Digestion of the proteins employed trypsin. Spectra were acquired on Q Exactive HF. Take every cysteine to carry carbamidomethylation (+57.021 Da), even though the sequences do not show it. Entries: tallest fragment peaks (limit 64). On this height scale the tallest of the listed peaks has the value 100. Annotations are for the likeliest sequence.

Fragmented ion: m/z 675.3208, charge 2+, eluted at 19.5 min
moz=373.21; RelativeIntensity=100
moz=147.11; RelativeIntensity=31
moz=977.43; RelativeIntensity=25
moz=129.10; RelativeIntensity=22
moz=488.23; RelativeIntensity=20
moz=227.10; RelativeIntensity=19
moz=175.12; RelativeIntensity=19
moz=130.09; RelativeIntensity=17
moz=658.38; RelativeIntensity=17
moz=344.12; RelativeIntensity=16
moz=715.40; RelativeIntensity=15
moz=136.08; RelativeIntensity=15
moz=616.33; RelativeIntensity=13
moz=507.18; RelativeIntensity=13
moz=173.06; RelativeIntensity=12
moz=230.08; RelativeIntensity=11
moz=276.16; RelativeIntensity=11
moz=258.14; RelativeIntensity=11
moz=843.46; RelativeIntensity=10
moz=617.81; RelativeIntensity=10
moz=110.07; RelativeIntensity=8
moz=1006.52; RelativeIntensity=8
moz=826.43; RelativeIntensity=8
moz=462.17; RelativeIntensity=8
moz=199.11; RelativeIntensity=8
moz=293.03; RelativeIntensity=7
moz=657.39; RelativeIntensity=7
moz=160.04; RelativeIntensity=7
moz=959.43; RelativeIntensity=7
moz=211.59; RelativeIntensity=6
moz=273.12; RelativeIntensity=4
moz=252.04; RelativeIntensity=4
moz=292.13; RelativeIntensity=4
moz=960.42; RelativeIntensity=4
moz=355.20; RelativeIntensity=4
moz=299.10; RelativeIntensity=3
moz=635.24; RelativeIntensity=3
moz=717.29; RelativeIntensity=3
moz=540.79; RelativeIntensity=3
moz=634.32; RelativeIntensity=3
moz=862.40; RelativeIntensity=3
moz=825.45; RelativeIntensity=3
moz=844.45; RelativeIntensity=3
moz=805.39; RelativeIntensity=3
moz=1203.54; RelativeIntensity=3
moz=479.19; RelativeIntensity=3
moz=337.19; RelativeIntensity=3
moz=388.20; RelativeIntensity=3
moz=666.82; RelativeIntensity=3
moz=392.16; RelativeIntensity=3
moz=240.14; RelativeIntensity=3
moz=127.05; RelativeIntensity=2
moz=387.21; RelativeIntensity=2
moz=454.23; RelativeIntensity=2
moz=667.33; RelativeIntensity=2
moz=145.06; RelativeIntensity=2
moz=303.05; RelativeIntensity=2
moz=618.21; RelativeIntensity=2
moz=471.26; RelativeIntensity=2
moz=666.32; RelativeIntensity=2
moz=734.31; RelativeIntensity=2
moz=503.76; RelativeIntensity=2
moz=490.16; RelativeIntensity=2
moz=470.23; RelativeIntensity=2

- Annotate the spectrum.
  * 147.11 = y1
* 276.16 = y2
* 373.21 = y3
* 488.23 = y4
* 616.33 = y5
* 715.40 = y6
* 843.46 = y7
* 1006.52 = y8
* 503.76 = y8²⁺
* 617.81 = y11²⁺
* 173.06 = b2
* 230.08 = b3
* 344.12 = b4
* 507.18 = b5
* 635.24 = b6
* 734.31 = b7
* 862.40 = b8
* 977.43 = b9
* 1203.54 = b11
* 129.10 = y1-H2O
* 130.09 = y1-NH3
* 258.14 = y2-H2O
* 355.20 = y3-H2O
* 825.45 = y7-H2O
* 826.43 = y7-NH3
* 490.16 = b5-NH3
* 618.21 = b6-NH3
* 717.29 = b7-NH3
* 959.43 = b9-H2O
* 960.42 = b9-NH3
* 145.06 = a2
* 666.32 = precursor-H2O²⁺
* 666.82 = precursor-NH3²⁺
* 199.11 = int. PE-CO
* 227.10 = int. PE
* 292.13 = int. YQ
* 471.26 = int. QVKD
* 136.08 = imm. Y

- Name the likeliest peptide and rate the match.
  1. DGGNYQVKDPEK (confidence 99%)

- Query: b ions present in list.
  b2, b3, b4, b5, b6, b7, b8, b9 and b11.